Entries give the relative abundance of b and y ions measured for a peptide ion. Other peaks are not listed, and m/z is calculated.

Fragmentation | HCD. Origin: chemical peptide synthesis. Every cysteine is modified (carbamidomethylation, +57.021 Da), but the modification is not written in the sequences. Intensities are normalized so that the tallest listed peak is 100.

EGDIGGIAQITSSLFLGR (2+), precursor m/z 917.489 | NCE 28
175.119 7 y1
232.140 19 y2
302.098 21 b3
345.224 15 y3
472.204 7 b5
492.293 17 y4
529.225 22 b6
642.309 22 b7
692.409 8 y6
710.401 5 y14^2
713.346 7 b8
766.943 7 y15^2
779.441 23 y7
841.405 12 b9
880.489 57 y8
954.489 14 b10
993.573 44 y9
1121.631 49 y10
1192.668 100 y11
1305.753 11 y12
1362.774 21 y13
1419.795 45 y14

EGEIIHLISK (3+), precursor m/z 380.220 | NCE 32
147.113 36 y1
187.071 19 b2
234.145 68 y2
299.190 100 y5^2
347.229 42 y3
355.732 48 y6^2
412.274 11 y7^2
460.313 59 y4
505.306 4 y9^2
597.372 66 y5
710.456 24 y6
823.540 3 y7

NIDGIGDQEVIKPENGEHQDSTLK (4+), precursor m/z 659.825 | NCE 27
147.113 4 y1
228.134 28 b2
260.197 2 y2
343.161 7 b3
400.183 6 b4
414.714 3 y7^2
448.277 4 y4
507.746 1 y9^2
513.267 2 b5
563.304 2 y5
564.768 3 y10^2
651.329 10 y17^3
677.815 20 y12^2
689.671 6 y18^3
691.362 2 y6
708.678 57 y19^3
741.863 16 y13^2
746.373 12 y20^3
765.380 36 y21^3
798.405 27 y14^2
803.722 100 y22^3
828.421 2 y7
841.417 1 y23^3
847.939 14 y15^2
912.460 11 y16^2
976.490 7 y17^2
1034.003 7 y18^2
1062.514 34 y19^2
1128.528 1 y10
1354.623 5 y12